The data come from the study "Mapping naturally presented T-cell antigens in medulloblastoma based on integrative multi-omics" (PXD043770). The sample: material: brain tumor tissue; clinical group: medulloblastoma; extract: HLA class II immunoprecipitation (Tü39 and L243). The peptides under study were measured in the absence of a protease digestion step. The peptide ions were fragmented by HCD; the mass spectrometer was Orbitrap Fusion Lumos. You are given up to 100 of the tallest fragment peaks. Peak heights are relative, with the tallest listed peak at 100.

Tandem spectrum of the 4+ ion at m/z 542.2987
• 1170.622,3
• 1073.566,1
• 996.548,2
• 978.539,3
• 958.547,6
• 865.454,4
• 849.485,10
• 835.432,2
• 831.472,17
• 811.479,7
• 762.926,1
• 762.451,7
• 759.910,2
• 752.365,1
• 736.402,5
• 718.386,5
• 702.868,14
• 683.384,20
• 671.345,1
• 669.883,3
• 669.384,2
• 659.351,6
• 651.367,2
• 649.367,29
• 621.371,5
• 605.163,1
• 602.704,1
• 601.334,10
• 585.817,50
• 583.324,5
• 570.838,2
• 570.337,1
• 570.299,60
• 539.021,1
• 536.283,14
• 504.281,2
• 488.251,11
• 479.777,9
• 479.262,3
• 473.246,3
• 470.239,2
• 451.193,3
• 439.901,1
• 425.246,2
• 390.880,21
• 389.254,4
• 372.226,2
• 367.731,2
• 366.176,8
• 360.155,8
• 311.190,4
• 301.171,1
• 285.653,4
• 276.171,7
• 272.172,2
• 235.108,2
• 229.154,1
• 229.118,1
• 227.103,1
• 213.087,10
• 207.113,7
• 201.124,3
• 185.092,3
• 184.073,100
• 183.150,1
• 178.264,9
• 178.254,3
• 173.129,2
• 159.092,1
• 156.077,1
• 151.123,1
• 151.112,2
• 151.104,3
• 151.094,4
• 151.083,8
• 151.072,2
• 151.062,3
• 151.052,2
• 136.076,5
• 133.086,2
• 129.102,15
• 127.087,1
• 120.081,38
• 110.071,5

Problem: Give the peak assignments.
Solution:
y2 +PR: 272.172
y4 +SN: 473.246
y5 +P: 570.299
y5 2+: 285.653
y6 +I: 683.384
y7 +K: 811.479
y8 +F: 958.547
y8 2+: 479.777
y9 +D: 1073.566
y10 +P: 1170.622
y10 2+: 585.817
y10 3+: 390.880
y11 2+ +F: 659.351
y11 3+: 439.901
y12 2+ +S: 702.868
b2 +ID: 229.118
b3 +H: 366.176
b4 +I: 479.262
b5 +G: 536.283
b6 +I: 649.367
b7 +I: 762.451
b8 +S: 849.485
b8 2+: 425.246
b9 +F: 996.548
b8-H2O: 831.472
b9-H2O: 978.539
a2: 201.124
a6: 621.371
int(PS): 185.092
int(SF-CO): 207.113
int(PD): 213.087
int(SF): 235.108
int(FK): 276.171
int(FPD): 360.155
int(FKI): 389.254
int(PDFK): 488.251
int(DFKI): 504.281
int(PDFKI): 601.334
H immonium: 110.071
F immonium: 120.081

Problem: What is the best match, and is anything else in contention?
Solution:
* IDHIGIISFPDFKIPSNPR (prob. 99%)

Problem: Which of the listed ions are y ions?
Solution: y2, y4, y5, y6, y7, y8, y9, y10, y11 and y12.

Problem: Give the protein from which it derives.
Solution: Complement C5 (C5, P01031), residues 177 to 195.